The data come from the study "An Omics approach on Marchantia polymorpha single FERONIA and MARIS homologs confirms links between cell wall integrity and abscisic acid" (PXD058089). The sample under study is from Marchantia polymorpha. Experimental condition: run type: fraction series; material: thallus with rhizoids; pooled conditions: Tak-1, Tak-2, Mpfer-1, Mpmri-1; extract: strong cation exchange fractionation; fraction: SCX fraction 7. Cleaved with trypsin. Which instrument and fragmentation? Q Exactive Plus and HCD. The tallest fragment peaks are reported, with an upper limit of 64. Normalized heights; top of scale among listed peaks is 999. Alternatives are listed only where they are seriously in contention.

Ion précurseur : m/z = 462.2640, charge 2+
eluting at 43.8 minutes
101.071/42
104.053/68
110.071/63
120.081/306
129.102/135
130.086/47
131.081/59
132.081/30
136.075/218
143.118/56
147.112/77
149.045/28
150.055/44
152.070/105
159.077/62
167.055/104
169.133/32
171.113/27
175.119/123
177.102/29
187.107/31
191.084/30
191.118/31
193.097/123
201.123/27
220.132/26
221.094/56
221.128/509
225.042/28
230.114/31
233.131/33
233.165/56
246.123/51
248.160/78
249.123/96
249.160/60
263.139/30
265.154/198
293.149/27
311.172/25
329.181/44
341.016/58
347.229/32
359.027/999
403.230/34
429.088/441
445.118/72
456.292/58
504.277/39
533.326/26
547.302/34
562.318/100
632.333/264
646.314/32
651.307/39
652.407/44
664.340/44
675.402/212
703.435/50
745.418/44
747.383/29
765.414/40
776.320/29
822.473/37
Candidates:
  TFINTVTK (confidence 0.99)
Molecular formula: C42H70N10O13 | Mass error: +1.2 ppm | Backbone bonds with an ion: 6 of 7 | Protein: HORMA domain-containing protein (AXG93_131s1260, A0A176W2H6) | Protein positions: 63-70 | Taxon: Marchantia polymorpha | Stretches of unproven order: N4-T5
Marked peaks: a2 at 221.128 | immonium F at 120.081 | y6 at 675.402 | y1-H2O at 129.102 | y5 at 562.318 | b2 at 249.123 | y2 at 248.160 | y1 at 147.112 | y1-NH3 at 130.086 | internal-INT at 329.181 | y7 at 822.473 | y7-NH3^2 at 403.230 | y3 at 347.229 | internal-INT-H2O at 311.172